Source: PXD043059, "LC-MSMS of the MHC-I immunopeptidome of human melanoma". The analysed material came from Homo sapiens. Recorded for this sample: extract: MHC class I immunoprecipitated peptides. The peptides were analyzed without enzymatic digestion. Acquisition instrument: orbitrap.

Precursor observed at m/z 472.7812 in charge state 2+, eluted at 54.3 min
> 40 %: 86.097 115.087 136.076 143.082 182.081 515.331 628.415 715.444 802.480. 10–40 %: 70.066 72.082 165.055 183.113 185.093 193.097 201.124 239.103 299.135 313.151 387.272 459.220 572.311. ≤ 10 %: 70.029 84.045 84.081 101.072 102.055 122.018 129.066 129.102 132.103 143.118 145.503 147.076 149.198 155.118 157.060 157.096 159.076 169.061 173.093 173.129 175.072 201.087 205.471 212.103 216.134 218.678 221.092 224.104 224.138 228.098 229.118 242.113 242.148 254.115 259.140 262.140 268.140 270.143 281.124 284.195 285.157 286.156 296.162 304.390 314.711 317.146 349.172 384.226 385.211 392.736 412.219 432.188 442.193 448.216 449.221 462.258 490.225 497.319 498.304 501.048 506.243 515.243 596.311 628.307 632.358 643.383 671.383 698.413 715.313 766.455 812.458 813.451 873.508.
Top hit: AASSIQRVL
ID confidence: 99%
Theoretical neutral mass: 943.5451 Da
Precursor error: +2.9 ppm
Share of listed intensity explained: 62%
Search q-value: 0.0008
Order taken from the database: R7-V8
What each peak is:
72.082	immonium V
84.045	immonium Q-NH3
86.097	immonium L/I
101.072	immonium Q
115.087	a2
132.103	y1
143.082	b2
147.076	internal-SS-CO
157.060	internal-SS-H2O
159.076	internal-AS
173.129	internal-SI-CO
175.072	internal-SS
183.113	internal-SI-H2O
201.124	internal-SI
212.103	b3-H2O
242.148	internal-IQ
299.135	b4-H2O
314.711	y5(2+)
317.146	b4
387.272	y3
392.736	y7-H2O(2+)
412.219	b5-H2O
497.319	y4-H2O
498.304	y4-NH3
515.331	y4
628.415	y5
715.444	y6
802.480	y7
813.451	b8